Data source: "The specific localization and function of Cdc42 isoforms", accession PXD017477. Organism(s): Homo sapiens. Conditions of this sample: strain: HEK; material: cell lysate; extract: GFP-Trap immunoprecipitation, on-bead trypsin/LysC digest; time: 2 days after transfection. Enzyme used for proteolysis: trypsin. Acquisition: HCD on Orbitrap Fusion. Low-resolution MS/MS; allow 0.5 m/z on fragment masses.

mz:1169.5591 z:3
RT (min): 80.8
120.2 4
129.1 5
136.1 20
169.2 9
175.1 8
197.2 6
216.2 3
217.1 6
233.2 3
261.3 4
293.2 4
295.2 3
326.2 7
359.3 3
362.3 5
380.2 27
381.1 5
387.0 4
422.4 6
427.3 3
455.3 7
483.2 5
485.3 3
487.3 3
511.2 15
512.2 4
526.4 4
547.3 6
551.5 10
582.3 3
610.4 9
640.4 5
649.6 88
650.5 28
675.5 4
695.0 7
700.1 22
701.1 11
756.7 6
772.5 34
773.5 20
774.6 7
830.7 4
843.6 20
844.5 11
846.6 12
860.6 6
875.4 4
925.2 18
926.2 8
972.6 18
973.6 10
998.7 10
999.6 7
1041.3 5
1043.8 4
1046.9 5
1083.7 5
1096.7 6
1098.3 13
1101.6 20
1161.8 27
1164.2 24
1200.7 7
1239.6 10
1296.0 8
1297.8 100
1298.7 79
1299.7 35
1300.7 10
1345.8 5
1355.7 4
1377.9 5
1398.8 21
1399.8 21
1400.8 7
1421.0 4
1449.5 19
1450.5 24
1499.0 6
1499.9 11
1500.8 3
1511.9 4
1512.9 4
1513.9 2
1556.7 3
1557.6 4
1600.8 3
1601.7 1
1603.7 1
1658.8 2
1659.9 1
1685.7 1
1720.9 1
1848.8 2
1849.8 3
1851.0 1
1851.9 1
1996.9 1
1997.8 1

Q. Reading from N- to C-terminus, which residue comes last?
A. Arginine (R).

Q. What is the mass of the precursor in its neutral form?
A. 3505.655 Da, found by subtracting 1.00728 from the m/z and multiplying the difference by 3.

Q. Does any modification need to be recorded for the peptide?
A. Negative.

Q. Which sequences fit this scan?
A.
#1 TDYMVGSYGPRAEEYEFLTPVEEAPKGMLAR - 99%

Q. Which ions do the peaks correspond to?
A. 120.2 = Imm-F; 136.1 = Imm-Y; 175.1 = y1; 217.1 = b2; 359.3 = y3; 380.2 = b3; 381.1 = b3 M+1; 422.4 = y8++; 483.2 = a4; 511.2 = b4; 512.2 = b4 M+1; 547.3 = y5; 551.5 = y10++; 610.4 = b5; 649.6 = y12++ or b12++; 675.5 = y6; 700.1 = y13++; 772.5 = y7; 773.5 = y7 M+1; 843.6 = y8; 844.5 = y8 M+1; 860.6 = b15++; 925.2 = b16++; 972.6 = y9; 973.6 = y9 M+1; 998.7 = b17++; 1083.7 = y10-H2O; 1101.6 = y10; 1200.7 = y11; 1297.8 = y12; 1298.7 = y12 M+1; 1398.8 = y13; 1399.8 = y13 M+1; 1421.0 = y25++; 1449.5 = y26++; 1499.0 = y27++; 1511.9 = y14; 1512.9 = y14 M+1; 1556.7 = b14; 1557.6 = b14 M+1; 1848.8 = b16

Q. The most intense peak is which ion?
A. The peak at m/z 1297.8 belongs to y12, i.e. the last 12 residues (PVEEAPKGMLAR), charge 1+.

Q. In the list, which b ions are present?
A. b2, b3, b4, b5, b14, b15, b16 and b17.